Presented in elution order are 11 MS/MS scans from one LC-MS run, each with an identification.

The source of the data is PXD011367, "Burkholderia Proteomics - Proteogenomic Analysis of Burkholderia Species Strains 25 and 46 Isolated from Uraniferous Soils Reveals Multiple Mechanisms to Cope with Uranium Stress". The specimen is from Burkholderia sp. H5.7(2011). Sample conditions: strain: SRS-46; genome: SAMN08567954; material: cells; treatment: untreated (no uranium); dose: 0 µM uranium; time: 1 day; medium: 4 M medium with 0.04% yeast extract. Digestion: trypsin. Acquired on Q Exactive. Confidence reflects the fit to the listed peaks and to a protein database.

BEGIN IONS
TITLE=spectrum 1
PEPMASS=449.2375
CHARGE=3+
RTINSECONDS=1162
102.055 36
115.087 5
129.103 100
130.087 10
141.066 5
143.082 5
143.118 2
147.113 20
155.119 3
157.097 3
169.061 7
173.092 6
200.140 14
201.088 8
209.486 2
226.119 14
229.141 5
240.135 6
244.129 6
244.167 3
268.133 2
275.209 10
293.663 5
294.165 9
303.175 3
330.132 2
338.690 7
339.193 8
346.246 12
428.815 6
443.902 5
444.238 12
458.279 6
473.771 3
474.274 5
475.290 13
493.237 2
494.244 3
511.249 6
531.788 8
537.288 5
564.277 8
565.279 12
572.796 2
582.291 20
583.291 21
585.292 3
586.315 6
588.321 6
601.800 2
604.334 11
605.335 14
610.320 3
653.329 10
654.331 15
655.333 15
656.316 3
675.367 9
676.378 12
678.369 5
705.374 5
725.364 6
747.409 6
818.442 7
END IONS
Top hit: EGVDKAAAEEAKK
Chance of being right: 99%
Other candidates: none found
Modified residues: none | Molecular formula: C56H96N16O22 | Calculated mass: 1344.6885 Da | Neutral mass: 1344.691 Da
Peak assignments: 102.055 a1, 129.103 y1-H2O, 130.087 y1-NH3, 147.113 y1, 169.061 b2-H2O, 229.141 y4-H2O(2+), 268.133 b3-H2O, 275.209 y2, 293.663 y5-H2O(2+), 330.132 internal-AEE, 346.246 y3, 475.290 y4, 511.249 b5-H2O, 582.291 b6-H2O, 586.315 y5-H2O, 604.334 y5, 653.329 b7-H2O, 675.367 y6

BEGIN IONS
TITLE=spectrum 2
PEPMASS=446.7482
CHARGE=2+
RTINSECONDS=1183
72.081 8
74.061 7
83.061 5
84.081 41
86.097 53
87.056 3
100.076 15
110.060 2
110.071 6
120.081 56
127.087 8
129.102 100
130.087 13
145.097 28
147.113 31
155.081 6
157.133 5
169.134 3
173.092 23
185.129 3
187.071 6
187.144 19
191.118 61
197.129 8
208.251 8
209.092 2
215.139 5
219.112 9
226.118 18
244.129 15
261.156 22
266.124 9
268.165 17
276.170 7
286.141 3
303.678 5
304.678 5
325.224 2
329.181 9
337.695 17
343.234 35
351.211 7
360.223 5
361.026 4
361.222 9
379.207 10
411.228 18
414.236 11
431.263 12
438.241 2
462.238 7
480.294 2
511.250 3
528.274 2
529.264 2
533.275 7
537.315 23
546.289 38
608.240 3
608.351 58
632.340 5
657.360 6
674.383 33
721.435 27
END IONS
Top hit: AFKDAVNK
Chance of being right: 99%
Other candidates: none found
Modified residues: none | Molecular formula: C40H65N11O12 | Calculated mass: 891.4814 Da | From protein: Bacterial DNA-binding family protein (hupB, A0A081V8L5) | Neutral mass: 891.482 Da
Peak assignments: 72.081 Imm-V, 84.081 Imm-K-NH3, 87.056 Imm-N, 120.081 Imm-F, 129.102 y1-H2O, 130.087 y1-NH3, 147.113 y1, 191.118 a2, 219.112 b2, 244.129 y2-NH3, 261.156 y2, 286.141 internal-DAV, 329.181 y6-NH3(2+), 337.695 y6(2+), 360.223 y3, 411.228 y7(2+), 414.236 y4-NH3, 431.263 y4, 438.241 parent-NH3(2+), 462.238 b4, 528.274 y5-H2O, 529.264 y5-NH3, 533.275 b5, 546.289 y5, 632.340 b6, 657.360 y6-NH3, 674.383 y6

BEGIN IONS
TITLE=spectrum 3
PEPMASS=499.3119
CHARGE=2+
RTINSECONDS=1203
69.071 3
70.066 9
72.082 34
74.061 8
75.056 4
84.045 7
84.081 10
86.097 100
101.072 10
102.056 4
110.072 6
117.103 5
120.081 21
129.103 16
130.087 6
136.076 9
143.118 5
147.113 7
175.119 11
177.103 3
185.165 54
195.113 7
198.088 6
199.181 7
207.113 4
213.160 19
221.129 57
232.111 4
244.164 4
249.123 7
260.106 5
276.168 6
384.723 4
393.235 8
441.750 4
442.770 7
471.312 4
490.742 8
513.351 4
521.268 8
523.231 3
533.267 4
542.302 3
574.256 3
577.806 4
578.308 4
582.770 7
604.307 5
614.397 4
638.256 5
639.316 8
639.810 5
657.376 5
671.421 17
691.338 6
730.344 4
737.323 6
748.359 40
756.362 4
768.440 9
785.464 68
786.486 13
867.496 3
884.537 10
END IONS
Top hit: IVNGTLRPK
Chance of being right: 99%
Other candidates: none found
Modified residues: none | Molecular formula: C44H80N14O12 | Calculated mass: 996.6080 Da | Neutral mass: 996.609 Da
Peak assignments: 70.066 Imm-P, 72.082 Imm-V, 74.061 Imm-T, 84.081 Imm-K-NH3, 86.097 Imm-L/I, 129.103 y1-H2O, 130.087 y1-NH3, 147.113 y1, 185.165 a2, 213.160 b2, 244.164 y2, 384.723 y7-NH3(2+), 393.235 y7(2+), 442.770 y8(2+), 513.351 y4, 614.397 y5, 671.421 y6, 768.440 y7-NH3, 785.464 y7, 884.537 y8

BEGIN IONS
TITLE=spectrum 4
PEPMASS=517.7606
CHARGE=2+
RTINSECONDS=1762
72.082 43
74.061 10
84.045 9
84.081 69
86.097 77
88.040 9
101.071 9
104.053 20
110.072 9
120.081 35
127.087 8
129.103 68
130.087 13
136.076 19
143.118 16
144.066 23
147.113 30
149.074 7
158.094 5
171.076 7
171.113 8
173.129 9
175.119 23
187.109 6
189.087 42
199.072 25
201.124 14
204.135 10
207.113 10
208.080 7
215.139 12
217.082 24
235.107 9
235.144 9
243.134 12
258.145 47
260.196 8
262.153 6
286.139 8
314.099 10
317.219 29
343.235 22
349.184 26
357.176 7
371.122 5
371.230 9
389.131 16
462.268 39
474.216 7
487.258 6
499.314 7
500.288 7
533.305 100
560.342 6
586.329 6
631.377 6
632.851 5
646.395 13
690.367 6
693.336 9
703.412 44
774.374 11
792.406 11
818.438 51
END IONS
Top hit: DTDGLALSSR
Chance of being right: 99%
Other candidates: none found
Modified residues: none | Molecular formula: C41H71N13O18 | Calculated mass: 1033.5040 Da | From protein: Pantothenate synthetase (panC, A0AB73G270) | Neutral mass: 1033.507 Da
Peak assignments: 74.061 Imm-T, 86.097 Imm-L/I, 88.040 a1, 143.118 internal-GL-CO, 158.094 y1-NH3, 171.113 internal-GL, 173.129 internal-LS-CO, 175.119 y1, 189.087 a2, 199.072 b2-H2O, 201.124 internal-LS, 217.082 b2, 262.153 y2, 286.139 internal-DGL, 314.099 b3-H2O, 349.184 y3, 357.176 internal-DGLA, 371.122 b4-H2O, 389.131 b4, 462.268 y4, 533.305 y5, 646.395 y6, 703.412 y7, 818.438 y8

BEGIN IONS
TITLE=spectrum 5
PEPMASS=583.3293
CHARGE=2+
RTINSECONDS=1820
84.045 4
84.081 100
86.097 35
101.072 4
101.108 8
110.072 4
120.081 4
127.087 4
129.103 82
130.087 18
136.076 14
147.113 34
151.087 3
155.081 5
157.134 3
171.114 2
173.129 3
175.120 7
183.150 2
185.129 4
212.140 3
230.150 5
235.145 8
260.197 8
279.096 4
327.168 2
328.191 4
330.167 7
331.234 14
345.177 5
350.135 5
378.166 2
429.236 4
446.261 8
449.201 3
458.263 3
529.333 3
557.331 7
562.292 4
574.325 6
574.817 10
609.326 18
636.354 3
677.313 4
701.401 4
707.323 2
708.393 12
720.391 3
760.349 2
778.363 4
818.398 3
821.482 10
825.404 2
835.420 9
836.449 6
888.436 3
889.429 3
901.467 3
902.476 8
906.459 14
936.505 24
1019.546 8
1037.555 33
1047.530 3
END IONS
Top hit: KTDLVYDAIK
Chance of being right: 99%
Other candidates: none found
Modified residues: none | Molecular formula: C53H88N12O17 | Calculated mass: 1164.6390 Da | Neutral mass: 1164.644 Da
Peak assignments: 84.081 Imm-K-NH3, 86.097 Imm-L/I, 101.108 a1, 129.103 y1-H2O, 130.087 y1-NH3, 136.076 Imm-Y, 147.113 y1, 157.134 internal-AI-CO, 185.129 internal-AI, 212.140 b2-H2O, 230.150 b2, 260.197 y2, 279.096 internal-YD, 327.168 b3-H2O, 330.167 internal-TDL, 331.234 y3, 345.177 b3, 350.135 internal-YDA, 378.166 internal-VYD, 429.236 y4-NH3, 446.261 y4, 449.201 internal-VYDA, 458.263 b4, 529.333 a5, 557.331 b5, 574.325 parent-H2O(2+), 574.817 parent-NH3(2+), 609.326 y5, 708.393 y6, 720.391 b6, 818.398 b7-NH3, 821.482 y7, 835.420 b7, 889.429 b8-NH3, 906.459 b8, 936.505 y8, 1019.546 b9, 1037.555 y9

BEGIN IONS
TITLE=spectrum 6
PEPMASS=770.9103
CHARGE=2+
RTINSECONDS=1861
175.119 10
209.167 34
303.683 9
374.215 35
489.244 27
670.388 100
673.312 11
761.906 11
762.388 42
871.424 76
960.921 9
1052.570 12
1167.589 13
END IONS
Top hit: RVVTVDGPLDDAQR
Chance of being right: 90%
Other candidates: none found
Modified residues: none | Molecular formula: C64H109N21O23 | Calculated mass: 1539.8005 Da | Neutral mass: 1539.806 Da
Peak assignments: 175.119 y1, 374.215 y3, 489.244 y4, 670.388 b6, 761.906 parent-H2O(2+), 762.388 parent-NH3(2+), 871.424 y8, 1052.570 b10, 1167.589 b11

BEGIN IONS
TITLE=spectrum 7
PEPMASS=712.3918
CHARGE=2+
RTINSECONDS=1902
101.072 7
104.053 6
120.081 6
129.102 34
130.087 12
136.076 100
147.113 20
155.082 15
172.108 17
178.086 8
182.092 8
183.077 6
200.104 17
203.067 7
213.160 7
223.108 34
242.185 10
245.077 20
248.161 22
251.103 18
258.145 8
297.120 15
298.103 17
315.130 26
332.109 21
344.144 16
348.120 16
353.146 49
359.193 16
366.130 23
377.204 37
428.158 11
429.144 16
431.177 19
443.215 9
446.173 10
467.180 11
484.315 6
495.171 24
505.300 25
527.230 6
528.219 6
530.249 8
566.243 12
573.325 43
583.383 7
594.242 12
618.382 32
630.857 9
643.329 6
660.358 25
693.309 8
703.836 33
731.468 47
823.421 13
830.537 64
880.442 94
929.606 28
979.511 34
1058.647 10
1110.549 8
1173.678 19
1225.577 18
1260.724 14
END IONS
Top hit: YSDEVVILKETK
Chance of being right: 99%
Other candidates: none found
Modified residues: none | Molecular formula: C64H106N14O22 | Calculated mass: 1422.7606 Da | Neutral mass: 1422.769 Da
Peak assignments: 129.102 y1-H2O, 130.087 y1-NH3, 136.076 Imm-Y, 147.113 y1, 203.067 internal-SD, 213.160 internal-VI, 223.108 a2, 242.185 internal-LK, 245.077 internal-DE, 248.161 y2, 251.103 b2, 258.145 internal-KE, 332.109 internal-SDE, 344.144 internal-DEV, 348.120 b3-H2O, 359.193 y3-H2O, 366.130 b3, 377.204 y3, 431.177 internal-SDEV, 443.215 internal-DEVV, 467.180 a4, 484.315 internal-ILKE, 495.171 b4, 505.300 y4, 566.243 a5, 594.242 b5, 618.382 y5, 630.857 y11(2+), 693.309 b6, 731.468 y6, 830.537 y7, 929.606 y8, 1058.647 y9, 1173.678 y10

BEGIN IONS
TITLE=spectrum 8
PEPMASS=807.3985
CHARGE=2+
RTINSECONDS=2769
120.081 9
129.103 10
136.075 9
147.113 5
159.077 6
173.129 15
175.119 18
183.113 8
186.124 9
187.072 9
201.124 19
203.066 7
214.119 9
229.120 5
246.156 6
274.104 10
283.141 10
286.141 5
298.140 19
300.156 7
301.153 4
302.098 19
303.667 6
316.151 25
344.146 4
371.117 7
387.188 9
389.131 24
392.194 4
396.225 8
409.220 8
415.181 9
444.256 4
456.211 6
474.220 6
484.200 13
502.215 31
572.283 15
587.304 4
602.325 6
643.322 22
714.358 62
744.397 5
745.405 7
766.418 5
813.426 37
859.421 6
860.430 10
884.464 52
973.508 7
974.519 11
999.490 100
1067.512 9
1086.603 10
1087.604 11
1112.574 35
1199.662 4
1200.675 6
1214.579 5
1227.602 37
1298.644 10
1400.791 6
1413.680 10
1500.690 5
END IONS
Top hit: LSDADIDAVAAYYAR
Chance of being right: 99%
Other candidates: none found
Modified residues: none | Molecular formula: C71H108N18O25 | Calculated mass: 1612.7733 Da | Neutral mass: 1612.782 Da
Peak assignments: 136.075 Imm-Y, 159.077 internal-DA-CO, 173.129 a2, 175.119 y1, 183.113 b2-H2O, 187.072 internal-DA, 201.124 b2, 203.066 internal-SD, 229.120 internal-DI, 246.156 y2, 274.104 internal-SDA, 286.141 internal-DAV, 298.140 b3-H2O, 300.156 internal-ADI, 302.098 internal-DAD, 316.151 b3, 344.146 internal-DID, 387.188 b4, 389.131 internal-SDAD, 392.194 y3-NH3, 409.220 y3, 415.181 internal-DADI, 474.220 a5, 484.200 b5-H2O, 502.215 b5, 572.283 y4, 643.322 y5, 714.358 y6, 813.426 y7, 884.464 y8, 999.490 y9, 1112.574 y10, 1227.602 y11, 1298.644 y12, 1500.690 y14
Further peaks fit a co-eluting peptide: NVSLILLDAAGTPTAR, 2+, precursor 806.46. Ions: 214.119 b2, 301.153 b3, 444.256 y4, 602.325 y6, 744.397 y8

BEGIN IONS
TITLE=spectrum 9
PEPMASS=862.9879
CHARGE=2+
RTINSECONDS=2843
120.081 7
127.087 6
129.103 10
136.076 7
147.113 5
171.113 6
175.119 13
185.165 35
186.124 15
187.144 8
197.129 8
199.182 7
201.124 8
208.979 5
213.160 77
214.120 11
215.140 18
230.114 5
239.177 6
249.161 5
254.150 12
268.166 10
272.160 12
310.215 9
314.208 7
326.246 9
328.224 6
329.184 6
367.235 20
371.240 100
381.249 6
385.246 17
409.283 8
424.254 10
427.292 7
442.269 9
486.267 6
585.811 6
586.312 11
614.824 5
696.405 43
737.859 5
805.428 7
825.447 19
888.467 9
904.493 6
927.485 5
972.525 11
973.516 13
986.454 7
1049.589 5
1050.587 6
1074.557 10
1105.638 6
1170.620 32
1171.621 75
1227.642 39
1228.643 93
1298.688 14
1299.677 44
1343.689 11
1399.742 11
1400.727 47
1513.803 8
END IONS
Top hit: VLITAGPTFEPLDPVR
Chance of being right: 99%
Other candidates: none found
Modified residues: none | Molecular formula: C80H129N19O23 | Calculated mass: 1723.9509 Da | Neutral mass: 1723.961 Da
Peak assignments: 120.081 Imm-F, 175.119 y1, 185.165 a2, 187.144 internal-IT-CO, 197.129 internal-PV, 213.160 b2, 215.140 internal-IT, 230.114 internal-TAG, 310.215 internal-LIT-H2O, 326.246 b3, 328.224 internal-LIT, 371.240 y3, 409.283 b4-H2O, 427.292 b4, 486.267 y4, 585.811 y10(2+), 696.405 y6, 825.447 y7, 972.525 y8, 1170.620 y10, 1227.642 y11, 1298.688 y12, 1399.742 y13

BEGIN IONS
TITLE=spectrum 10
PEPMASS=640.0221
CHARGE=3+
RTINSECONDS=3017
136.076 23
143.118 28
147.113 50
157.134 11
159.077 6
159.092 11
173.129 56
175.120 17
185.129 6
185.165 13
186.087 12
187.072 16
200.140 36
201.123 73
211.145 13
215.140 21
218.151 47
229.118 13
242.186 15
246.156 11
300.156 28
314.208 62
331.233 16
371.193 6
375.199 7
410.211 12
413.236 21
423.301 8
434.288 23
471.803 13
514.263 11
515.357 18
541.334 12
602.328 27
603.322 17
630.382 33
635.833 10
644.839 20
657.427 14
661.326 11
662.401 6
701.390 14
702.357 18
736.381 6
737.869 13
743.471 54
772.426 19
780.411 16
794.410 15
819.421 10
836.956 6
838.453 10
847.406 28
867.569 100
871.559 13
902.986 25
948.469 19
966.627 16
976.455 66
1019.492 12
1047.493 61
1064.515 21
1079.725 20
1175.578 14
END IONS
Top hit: IEDRFWEAKLDALLAK
Chance of being right: 99%
Other candidates: none found
Modified residues: none | Molecular formula: C89H140N22O25 | Calculated mass: 1917.0360 Da | Neutral mass: 1917.044 Da
Peak assignments: 147.113 y1, 157.134 internal-AL-CO, 159.077 internal-DA-CO, 159.092 Imm-W, 185.129 internal-AL, 187.072 internal-DA, 200.140 y2-H2O, 201.123 y2-NH3, 215.140 a2, 218.151 y2, 229.118 internal-LD, 242.186 internal-KL, 300.156 internal-LDA, 314.208 y3-NH3, 331.233 y3, 471.803 y9(2+), 514.263 b4, 515.357 y5, 602.328 y15(3+), 630.382 y6, 635.833 b10-H2O(2+), 644.839 b10(2+), 661.326 b5, 702.357 b11(2+), 737.869 b12(2+), 743.471 y7, 772.426 y13-NH3(2+), 794.410 b13(2+), 819.421 a6, 838.453 y14(2+), 847.406 b6, 871.559 y8, 902.986 y15(2+), 976.455 b7, 1019.492 a8, 1047.493 b8, 1175.578 b9

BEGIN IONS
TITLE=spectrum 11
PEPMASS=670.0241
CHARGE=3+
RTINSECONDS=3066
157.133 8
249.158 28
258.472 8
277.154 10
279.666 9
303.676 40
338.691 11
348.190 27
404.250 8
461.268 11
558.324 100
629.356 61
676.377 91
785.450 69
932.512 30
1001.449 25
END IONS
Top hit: LYAINPEAGFFGVAPGTGVK
Chance of being right: 90%
Other candidates: none found
Modified residues: none | Molecular formula: C95H142N22O26 | Calculated mass: 2007.0466 Da | Neutral mass: 2007.050 Da
Peak assignments: 249.158 a2, 277.154 b2, 279.666 y6(2+), 348.190 b3, 404.250 y4, 461.268 b4, 558.324 y6, 629.356 y7, 785.450 y9, 932.512 y10